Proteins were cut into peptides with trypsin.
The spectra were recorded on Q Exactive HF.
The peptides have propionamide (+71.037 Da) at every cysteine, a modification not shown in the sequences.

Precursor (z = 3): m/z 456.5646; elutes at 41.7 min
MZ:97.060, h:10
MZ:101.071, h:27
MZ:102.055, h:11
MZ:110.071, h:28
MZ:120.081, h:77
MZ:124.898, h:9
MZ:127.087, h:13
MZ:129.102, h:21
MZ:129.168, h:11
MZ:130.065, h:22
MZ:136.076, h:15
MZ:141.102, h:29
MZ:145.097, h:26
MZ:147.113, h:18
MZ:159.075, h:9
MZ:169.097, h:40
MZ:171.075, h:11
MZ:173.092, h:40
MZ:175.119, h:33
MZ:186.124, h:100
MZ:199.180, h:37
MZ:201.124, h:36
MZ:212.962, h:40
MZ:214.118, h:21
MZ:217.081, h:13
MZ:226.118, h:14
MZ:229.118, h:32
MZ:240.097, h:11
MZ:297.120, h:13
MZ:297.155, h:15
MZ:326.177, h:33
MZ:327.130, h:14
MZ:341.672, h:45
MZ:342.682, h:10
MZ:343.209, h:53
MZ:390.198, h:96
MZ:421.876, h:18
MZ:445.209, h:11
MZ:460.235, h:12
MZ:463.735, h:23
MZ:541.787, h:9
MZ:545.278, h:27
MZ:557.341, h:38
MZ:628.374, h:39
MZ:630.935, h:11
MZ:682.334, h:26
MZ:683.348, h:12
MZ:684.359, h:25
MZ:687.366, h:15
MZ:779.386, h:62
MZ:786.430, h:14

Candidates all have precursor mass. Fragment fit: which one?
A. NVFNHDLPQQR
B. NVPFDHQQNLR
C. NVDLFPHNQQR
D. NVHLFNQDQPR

C (NVDLFPHNQQR). b and y ions that find a matching peak: 2 for A, 2 for B, 8 for C and 2 for D.

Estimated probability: 0.99
Peak assignments:
- y1, 175.119
- y4, 545.278
- y5, 682.334
- y5++, 341.672
- y6, 779.386
- y6++, 390.198
- y7++, 463.735
- b2, 214.118
- a2, 186.124
- Q immonium, 101.071
- H immonium, 110.071
- F immonium, 120.081